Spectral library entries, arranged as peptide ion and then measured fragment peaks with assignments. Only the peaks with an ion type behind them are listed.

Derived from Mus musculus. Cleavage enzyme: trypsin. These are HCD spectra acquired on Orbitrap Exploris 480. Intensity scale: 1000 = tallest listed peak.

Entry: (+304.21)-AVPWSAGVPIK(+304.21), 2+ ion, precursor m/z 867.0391
159.0924; 120 [Imm-W]
216.0988; 46 [int. SAG]
305.2154; 633 [intact tag]
325.1881; 78 [int. AGVP]
348.2581; 92 [a1]
376.2531; 544 [b1]
447.3268; 115 [a2]
451.3220; 1000 [y1]
475.3221; 721 [b2]
564.4064; 169 [y2]
598.2999; 63 [int. PWSAGV]
661.4596; 930 [y3]
758.4542; 43 [b4]
760.5293; 156 [y4]
817.5488; 93 [y5]
845.4888; 66 [b5]
888.5880; 52 [y6]
973.5461; 149 [b7]
975.6180; 77 [y7]
1072.6241; 326 [b8]
1258.7537; 131 [y9]
Confidence in the match: 99%

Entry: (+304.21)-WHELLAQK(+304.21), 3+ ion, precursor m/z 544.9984
199.1812; 29 [int. LL-CO]
200.1038; 18 [int. AQ]
215.1397; 28 [int. EL-CO]
227.1765; 15 [int. LL]
243.1350; 31 [int. EL]
249.0990; 11 [int. HE-H2O]
267.1103; 34 [int. HE]
281.6809; 33 [y2-NH3^2]
290.1945; 13 [y2^2]
305.2150; 68 [intact tag]
314.6814; 650 [b2^2]
362.1840; 23 [int. HEL-H2O]
379.2031; 1000 [b3^2]
380.1928; 13 [int. HEL]
435.7455; 292 [b4^2]
451.3220; 255 [y1]
463.3011; 54 [a1]
491.2961; 176 [b1]
492.2880; 26 [b5^2]
539.3210; 10 [parent-NH3^3]
561.3717; 27 [y2-H2O]
562.3539; 99 [y2-NH3]
579.3813; 178 [y2]
600.3600; 63 [a2]
628.3554; 218 [b2]
633.3918; 23 [y3-NH3]
650.4184; 308 [y3]
729.4055; 32 [a3]
757.3987; 148 [b3]
763.5030; 112 [y4]
842.4908; 12 [a4]
870.4819; 51 [b4]
876.5881; 33 [y5]
983.5654; 27 [b5]
1005.6339; 14 [y6]
Confidence in the match: 99%